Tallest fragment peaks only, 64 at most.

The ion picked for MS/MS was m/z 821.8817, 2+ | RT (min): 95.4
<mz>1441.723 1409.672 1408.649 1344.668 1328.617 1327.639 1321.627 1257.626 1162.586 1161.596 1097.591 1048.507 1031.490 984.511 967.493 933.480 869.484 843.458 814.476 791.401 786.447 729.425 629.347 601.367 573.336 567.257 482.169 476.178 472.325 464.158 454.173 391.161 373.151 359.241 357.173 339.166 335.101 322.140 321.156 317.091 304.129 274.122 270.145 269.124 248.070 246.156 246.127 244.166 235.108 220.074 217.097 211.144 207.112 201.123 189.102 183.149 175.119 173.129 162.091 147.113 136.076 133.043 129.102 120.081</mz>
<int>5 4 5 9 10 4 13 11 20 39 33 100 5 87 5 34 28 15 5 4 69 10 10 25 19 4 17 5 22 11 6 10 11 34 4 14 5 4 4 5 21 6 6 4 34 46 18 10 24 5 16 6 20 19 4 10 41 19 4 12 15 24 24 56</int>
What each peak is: 175.12: y_1, 246.16: y_2, 359.24: y_3, 472.33: y_4, 601.37: y_5, 729.43: y_6, 786.45: y_7, 933.48: y_8, 1048.51: y_9, 1161.60: y_10, 1321.63: y_11, 1408.65: y_12, 235.11: b_2, 322.14: b_3, 482.17: b_4, 869.48: y_8-64, 984.51: y_9-64, 1031.49: y_9-17, 1097.59: y_10-64, 1257.63: y_11-64, 217.10: b_2-18, 304.13: b_3-18, 464.16: b_4-18, 207.11: a_2, 454.17: a_4, 220.07: internal SC[+57.0215]-28, 246.13: internal C[+57.0215]I-28, 248.07: internal SC[+57.0215], 274.12: internal C[+57.0215]I, 317.09: internal SSC[+57.0215]-18, 335.10: internal SSC[+57.0215], 476.18: internal SC[+57.0215]ID, 120.08: F immonium, 133.04: C(cam) immonium
Candidate sequences: {"FSSC[+57.0215]IDM[+15.9949]GQELLAR": "firm, 99%"}
Monoisotopic mass: 1641.7491 Da
Precursor error: -0.1 ppm
Matched intensity: 75%
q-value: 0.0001
Protein's organism: Mus musculus
Measured neutral mass: 1641.749 Da
Stretches of unproven order: F1-S2

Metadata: The sample is from Mus musculus. Recorded for this sample: material: whole brain lysate immunoprecipitate; treatment: control IgG IP; extract: gel plug in-gel tryptic digest. Enzyme: trypsin. Spectra were acquired by HCD fragmentation; the instrument was Q Exactive Plus.